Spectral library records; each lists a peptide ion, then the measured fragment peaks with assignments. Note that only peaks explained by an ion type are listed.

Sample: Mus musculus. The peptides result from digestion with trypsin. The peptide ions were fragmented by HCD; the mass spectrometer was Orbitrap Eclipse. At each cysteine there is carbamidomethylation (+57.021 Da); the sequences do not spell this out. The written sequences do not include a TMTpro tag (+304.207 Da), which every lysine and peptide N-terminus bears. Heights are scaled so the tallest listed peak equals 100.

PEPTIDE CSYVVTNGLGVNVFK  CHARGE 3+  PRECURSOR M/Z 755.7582
136.076 | 27 <immonium Y>; 271.140 | 8 <internal-GVN>; 273.120 | 12 <internal-TNG>; 305.215 | 10 <tag ion>
451.320 | 50 <y1>; 465.246 | 10 <b1>; 552.278 | 18 <b2>; 598.389 | 100 <y2>
687.346 | 12 <a3>; 697.458 | 19 <y3>; 715.341 | 62 <b3>; 786.415 | 9 <a4>
811.501 | 33 <y4>; 814.410 | 98 <b4>; 913.480 | 75 <b5>; 967.591 | 15 <y6>
1014.526 | 16 <b6>; 1185.591 | 17 <b8>
Assignment confidence: very strong

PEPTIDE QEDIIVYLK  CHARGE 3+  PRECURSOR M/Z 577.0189
136.076 | 36 <immonium Y>; 235.144 | 7 <internal-VY-CO>; 263.139 | 3 <internal-VY>; 305.215 | 9 <tag ion>
433.273 | 9 <b1>; 451.320 | 97 <y1>; 562.316 | 7 <b2>; 564.405 | 51 <y2>
677.343 | 100 <b3>; 727.468 | 40 <y3>; 762.432 | 7 <a4>; 790.428 | 99 <b4>
826.537 | 11 <y4>; 875.518 | 3 <a5>; 903.512 | 45 <b5>; 1002.580 | 14 <b6>
Assignment confidence: very strong

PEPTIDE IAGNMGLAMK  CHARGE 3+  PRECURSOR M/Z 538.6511
143.118 | 3 <internal-GL-CO>; 171.113 | 2 <internal-GL>; 172.072 | 2 <internal-GN>; 291.684 | 2 <y2^2+>
305.215 | 7 <tag ion>; 390.304 | 4 <a1>; 418.299 | 18 <b1>; 451.320 | 60 <y1>
489.336 | 9 <b2>; 546.357 | 12 <b3>; 582.361 | 56 <y2>; 632.406 | 6 <a4>
653.398 | 45 <y3>; 660.401 | 100 <b4>; 763.446 | 4 <a5>; 766.482 | 5 <y4>
791.441 | 12 <b5>; 823.504 | 7 <y5>; 831.436 | 5 <b6-NH3>; 848.462 | 94 <b6>
933.552 | 3 <a7>; 961.546 | 5 <b7>; 1032.583 | 3 <b8>
Assignment confidence: very strong

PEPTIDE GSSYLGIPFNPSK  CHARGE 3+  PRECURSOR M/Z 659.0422
120.081 | 5 <immonium F>; 136.076 | 5 <immonium Y>; 217.134 | 20 <internal-PF-CO>; 245.128 | 16 <internal-PF>
305.215 | 5 <tag ion>; 318.206 | 12 <y3^2+>; 359.171 | 20 <internal-PFN>; 375.227 | 3 <y4^2+>
449.268 | 4 <b2>; 451.320 | 19 <y1>; 497.288 | 3 <y6^2+>; 518.289 | 3 <b3-H2O>
536.300 | 11 <b3>; 538.352 | 17 <y2>; 617.394 | 3 <y3-H2O>; 635.405 | 66 <y3>
671.369 | 11 <a4>; 681.354 | 4 <b4-H2O>; 699.363 | 34 <b4>; 732.421 | 3 <y4-NH3>
749.448 | 16 <y4>; 784.452 | 4 <a5>; 812.447 | 20 <b5>; 869.468 | 100 <b6>
896.516 | 4 <y5>; 954.558 | 15 <a7>; 982.552 | 29 <b7>; 993.569 | 15 <y6>
Assignment confidence: very strong

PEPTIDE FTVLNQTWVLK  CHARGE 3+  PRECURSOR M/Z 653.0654
120.081 | 15 <immonium F>; 159.092 | 57 <immonium W>; 305.215 | 24 <tag ion>; 451.320 | 82 <y1>
452.283 | 18 <b1>; 535.319 | 16 <b2-H2O>; 553.331 | 39 <b2>; 564.404 | 100 <y2>
624.404 | 9 <a3>; 634.386 | 13 <b3-H2O>; 663.473 | 41 <y3>; 737.489 | 10 <a4>
765.484 | 53 <b4>; 849.551 | 19 <y4>; 879.526 | 33 <b5>; 1007.583 | 13 <b6>
1090.627 | 15 <b7-H2O>; 1108.635 | 14 <b7>
Assignment confidence: very strong